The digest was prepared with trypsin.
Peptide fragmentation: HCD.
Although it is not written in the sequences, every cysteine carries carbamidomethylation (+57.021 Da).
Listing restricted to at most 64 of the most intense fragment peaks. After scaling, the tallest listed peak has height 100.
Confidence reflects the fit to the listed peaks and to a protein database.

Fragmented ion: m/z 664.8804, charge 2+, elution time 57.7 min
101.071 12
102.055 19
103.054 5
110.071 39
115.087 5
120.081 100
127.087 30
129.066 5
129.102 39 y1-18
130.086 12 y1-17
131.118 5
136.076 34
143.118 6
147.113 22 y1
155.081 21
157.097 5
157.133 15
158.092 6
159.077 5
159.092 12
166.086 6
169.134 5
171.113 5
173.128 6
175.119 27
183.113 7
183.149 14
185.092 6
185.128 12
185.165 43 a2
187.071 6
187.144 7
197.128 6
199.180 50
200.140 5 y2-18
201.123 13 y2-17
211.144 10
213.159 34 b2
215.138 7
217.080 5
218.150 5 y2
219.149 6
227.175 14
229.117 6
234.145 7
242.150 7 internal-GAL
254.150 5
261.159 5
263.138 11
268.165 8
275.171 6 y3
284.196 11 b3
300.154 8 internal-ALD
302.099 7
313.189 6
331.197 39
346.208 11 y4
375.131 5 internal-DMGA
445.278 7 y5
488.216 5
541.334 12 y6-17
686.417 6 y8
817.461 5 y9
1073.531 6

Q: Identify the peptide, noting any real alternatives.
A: LVALDMGALVAGAK - highly likely

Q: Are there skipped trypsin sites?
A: None.